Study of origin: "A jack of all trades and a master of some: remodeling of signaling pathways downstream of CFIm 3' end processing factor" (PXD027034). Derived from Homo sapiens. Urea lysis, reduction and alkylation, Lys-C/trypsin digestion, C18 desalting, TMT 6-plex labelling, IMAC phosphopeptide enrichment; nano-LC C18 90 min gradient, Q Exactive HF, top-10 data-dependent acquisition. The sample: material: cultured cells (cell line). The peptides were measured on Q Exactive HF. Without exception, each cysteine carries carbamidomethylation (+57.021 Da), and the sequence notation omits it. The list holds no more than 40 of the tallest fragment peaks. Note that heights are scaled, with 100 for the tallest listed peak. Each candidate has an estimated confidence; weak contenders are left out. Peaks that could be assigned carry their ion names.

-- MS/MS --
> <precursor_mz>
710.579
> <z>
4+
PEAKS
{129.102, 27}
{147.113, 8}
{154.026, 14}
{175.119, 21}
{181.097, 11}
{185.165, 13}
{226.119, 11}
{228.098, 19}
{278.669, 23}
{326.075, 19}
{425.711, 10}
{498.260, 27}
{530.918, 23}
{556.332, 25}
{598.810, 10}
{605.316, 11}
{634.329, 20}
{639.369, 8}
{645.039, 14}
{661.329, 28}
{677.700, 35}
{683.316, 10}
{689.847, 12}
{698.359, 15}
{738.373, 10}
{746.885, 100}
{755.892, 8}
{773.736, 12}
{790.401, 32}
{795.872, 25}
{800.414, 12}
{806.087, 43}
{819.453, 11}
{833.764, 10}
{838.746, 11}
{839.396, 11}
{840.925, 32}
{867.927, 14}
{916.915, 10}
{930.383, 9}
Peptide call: unassigned
Precursor neutral mass: 2838.287 Da